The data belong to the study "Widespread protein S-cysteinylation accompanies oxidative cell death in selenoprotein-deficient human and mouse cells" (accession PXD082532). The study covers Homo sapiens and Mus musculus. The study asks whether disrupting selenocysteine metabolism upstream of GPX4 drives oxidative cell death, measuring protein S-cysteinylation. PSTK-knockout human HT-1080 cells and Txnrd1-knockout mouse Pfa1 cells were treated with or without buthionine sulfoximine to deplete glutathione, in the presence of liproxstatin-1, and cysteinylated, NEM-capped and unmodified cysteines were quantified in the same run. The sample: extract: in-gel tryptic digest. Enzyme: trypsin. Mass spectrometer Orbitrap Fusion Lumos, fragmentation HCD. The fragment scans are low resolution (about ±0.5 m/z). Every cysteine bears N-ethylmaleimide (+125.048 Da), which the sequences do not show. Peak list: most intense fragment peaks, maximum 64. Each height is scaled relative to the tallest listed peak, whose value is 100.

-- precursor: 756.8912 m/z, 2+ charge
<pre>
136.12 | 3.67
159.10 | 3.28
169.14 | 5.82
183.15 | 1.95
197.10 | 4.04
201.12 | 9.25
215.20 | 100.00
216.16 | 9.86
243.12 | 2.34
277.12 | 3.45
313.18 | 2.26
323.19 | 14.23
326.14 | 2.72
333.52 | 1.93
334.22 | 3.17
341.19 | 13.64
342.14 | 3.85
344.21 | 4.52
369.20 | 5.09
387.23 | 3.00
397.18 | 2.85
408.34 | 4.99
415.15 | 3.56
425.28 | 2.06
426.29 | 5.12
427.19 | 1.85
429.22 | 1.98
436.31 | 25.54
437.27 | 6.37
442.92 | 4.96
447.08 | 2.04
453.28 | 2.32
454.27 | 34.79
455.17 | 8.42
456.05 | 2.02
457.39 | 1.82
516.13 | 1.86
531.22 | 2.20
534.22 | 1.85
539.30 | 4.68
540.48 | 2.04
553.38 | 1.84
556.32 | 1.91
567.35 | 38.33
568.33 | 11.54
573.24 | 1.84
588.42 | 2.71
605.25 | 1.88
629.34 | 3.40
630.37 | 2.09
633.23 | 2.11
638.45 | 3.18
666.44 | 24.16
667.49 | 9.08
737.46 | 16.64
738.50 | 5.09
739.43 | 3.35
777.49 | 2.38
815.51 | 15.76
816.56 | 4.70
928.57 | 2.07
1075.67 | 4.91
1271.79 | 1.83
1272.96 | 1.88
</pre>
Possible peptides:
1) (+26.02)-LGGSLIVAFEGCPV 0.90
Modified residues: an acetaldehyde adduct on the N-terminus
Precursor mass error: -1.0 ppm
Protein: Destrin (DSTN, P60981)
Location: 152-165
Residues whose order the peaks leave open: L1-S4, E10-C12, P13-V14
Peak identities: a2 = 169.14 | y2 = 215.20 | a4 = 313.18 | b4-H2O = 323.19 | b4 = 341.19 | y3-H2O = 425.28 | a5 = 426.29 | b5-H2O = 436.31 | b5 = 454.27 | b5 isotope = 455.17 | a6 = 539.30 | b6 = 567.35 | b6 isotope = 568.33 | y5 = 629.34 | a7 = 638.45 | b7 = 666.44 | b7 isotope = 667.49 | b8 = 737.46 | b8 isotope = 738.50 | y8-H2O = 928.57